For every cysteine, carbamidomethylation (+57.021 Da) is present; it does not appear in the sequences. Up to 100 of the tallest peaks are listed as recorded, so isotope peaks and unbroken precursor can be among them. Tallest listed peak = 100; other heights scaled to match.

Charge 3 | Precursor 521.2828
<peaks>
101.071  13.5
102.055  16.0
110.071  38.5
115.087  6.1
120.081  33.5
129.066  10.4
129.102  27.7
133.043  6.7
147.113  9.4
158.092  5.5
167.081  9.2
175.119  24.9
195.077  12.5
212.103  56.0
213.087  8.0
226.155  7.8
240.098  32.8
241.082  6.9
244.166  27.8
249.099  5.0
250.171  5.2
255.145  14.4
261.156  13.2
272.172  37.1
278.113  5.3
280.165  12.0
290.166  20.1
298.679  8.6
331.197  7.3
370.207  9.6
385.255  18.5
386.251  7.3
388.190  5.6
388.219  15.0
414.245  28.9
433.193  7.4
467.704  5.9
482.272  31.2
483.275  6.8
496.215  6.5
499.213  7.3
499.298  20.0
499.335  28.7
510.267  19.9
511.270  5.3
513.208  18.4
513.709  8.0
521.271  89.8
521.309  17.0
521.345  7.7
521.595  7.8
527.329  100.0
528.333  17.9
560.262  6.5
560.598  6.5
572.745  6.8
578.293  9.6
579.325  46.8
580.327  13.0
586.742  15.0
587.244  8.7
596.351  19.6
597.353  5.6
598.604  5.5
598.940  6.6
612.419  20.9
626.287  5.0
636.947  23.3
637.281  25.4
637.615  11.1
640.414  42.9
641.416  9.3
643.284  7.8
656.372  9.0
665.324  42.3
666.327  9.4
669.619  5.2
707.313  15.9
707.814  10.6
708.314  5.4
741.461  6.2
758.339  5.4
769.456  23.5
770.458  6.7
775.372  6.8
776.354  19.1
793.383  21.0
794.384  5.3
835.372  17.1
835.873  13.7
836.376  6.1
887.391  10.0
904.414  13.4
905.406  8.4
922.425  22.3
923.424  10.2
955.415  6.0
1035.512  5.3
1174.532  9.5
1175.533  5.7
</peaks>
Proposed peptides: {"GRTVIIEQSW[+3.9949]GSPK": 0.90}
Modified residues: oxidation to kynurenine on W10
Error: +0.4 ppm
Protein's organism: Homo sapiens
Stretches of unproven order: G1-T3
Ions assigned:
101.07 → immonium Q
102.06 → immonium E
129.10 → y1-H2O
147.11 → y1
158.09 → b3++
226.16 → y2-H2O
244.17 → y2
331.20 → y3
370.21 → y4-H2O
386.25 → a4
388.19 → y7-H2O++
388.22 → y4
414.25 → b4
499.34 → a5
527.33 → b5
528.33 → b5 13C
578.29 → y5
612.42 → a6
640.41 → b6
641.42 → b6 13C
665.32 → y6
666.33 → y6 13C
741.46 → a7
769.46 → b7
770.46 → b7 13C
775.37 → y7-H2O
776.35 → y7-NH3
793.38 → y7
794.38 → y7 13C
904.41 → y8-H2O
905.41 → y8-NH3
922.43 → y8
923.42 → y8 13C
1035.51 → y9

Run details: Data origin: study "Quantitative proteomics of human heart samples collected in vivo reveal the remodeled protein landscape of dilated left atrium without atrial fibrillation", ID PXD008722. Sample species: Homo sapiens. The sample: material: right atrium biopsy; clinical group: mitral valve regurgitation; fraction: 7. Protease for the digest: trypsin. Acquired on Q Exactive with HCD.